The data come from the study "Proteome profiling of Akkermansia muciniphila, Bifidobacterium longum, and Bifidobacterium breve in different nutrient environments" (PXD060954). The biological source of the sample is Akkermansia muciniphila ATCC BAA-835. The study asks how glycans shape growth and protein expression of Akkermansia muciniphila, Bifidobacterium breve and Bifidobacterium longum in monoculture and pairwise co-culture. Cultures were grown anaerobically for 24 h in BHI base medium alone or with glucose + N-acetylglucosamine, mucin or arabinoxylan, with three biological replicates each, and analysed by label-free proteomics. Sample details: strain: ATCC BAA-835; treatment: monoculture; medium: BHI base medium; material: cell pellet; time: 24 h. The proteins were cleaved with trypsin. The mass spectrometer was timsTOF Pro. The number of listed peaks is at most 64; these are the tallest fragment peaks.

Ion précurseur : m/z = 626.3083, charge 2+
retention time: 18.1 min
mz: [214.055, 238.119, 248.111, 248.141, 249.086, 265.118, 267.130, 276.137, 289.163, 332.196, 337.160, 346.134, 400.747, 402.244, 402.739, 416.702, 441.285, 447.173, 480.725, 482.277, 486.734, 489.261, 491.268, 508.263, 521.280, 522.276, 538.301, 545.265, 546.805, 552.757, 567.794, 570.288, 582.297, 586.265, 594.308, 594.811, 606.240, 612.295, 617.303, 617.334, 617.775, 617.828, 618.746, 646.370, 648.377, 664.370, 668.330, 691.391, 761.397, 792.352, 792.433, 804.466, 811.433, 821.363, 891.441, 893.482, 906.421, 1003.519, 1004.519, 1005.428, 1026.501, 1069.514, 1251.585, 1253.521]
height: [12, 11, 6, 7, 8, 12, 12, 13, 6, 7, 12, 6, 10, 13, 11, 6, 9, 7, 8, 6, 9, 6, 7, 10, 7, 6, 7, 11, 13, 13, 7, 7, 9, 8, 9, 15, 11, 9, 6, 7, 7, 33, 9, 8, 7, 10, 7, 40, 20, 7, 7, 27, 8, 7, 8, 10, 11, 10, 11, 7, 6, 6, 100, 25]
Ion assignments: 249.086 -> b2, 289.163 -> y2, 402.244 -> y3, 594.308 -> precursor-CH4SO^2+, 606.240 -> b5, 617.303 -> precursor-H2O^2+, 646.370 -> y5, 761.397 -> y6, 1003.519 -> y8, 1004.519 -> y8 13C
What it could be: {"TM[Oxidation]LEDLMLNR": 0.90}
Chemical formula: C51H90N14O18S2 | Calculated mass: 1250.5999 Da | Precursor mass error: +1.7 ppm | Cleavages seen: 5 of 9 | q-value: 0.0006 | Stretches of unproven order: T1-M2, L3-E4, L6-M7, N9-R10